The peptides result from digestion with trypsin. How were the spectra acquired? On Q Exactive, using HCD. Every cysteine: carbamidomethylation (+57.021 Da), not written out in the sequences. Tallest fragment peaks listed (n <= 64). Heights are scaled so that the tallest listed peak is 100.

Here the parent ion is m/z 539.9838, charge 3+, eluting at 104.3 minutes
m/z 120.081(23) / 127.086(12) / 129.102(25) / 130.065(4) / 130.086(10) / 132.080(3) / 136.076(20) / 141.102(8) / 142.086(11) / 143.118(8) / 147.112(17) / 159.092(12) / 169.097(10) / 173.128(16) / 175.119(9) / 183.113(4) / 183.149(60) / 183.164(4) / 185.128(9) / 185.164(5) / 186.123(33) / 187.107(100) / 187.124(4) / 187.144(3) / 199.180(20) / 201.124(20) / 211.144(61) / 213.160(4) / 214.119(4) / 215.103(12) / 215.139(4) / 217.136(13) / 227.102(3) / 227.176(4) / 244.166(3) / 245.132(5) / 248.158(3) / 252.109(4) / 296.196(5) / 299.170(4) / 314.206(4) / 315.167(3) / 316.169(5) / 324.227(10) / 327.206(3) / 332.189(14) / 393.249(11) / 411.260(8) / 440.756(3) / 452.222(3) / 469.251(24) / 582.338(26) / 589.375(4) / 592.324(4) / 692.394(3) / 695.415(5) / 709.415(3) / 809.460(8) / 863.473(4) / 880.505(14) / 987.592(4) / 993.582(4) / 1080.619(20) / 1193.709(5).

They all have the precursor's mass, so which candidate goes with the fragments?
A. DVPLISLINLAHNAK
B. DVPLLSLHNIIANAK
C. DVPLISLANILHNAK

Option C. The matched b and y ions number 9 for A, 8 for B and 12 for C.

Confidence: 0.99
Ion assignments: 147.11 = y1 | 332.19 = y3 | 469.25 = y4 | 582.34 = y5 | 695.42 = y6 | 809.46 = y7 | 880.51 = y8 | 440.76 = y8(2+) | 993.58 = y9 | 1080.62 = y10 | 1193.71 = y11 | 215.10 = b2 | 129.10 = y1-H2O | 130.09 = y1-NH3 | 201.12 = y2-NH3 | 315.17 = y3-NH3 | 452.22 = y4-NH3 | 863.47 = y8-NH3 | 692.39 = b13-NH3(2+) | 187.11 = a2 | 296.20 = int LIS-H2O | 299.17 = int LAN | 314.21 = int LIS | 324.23 = int PLI | 411.26 = int PLIS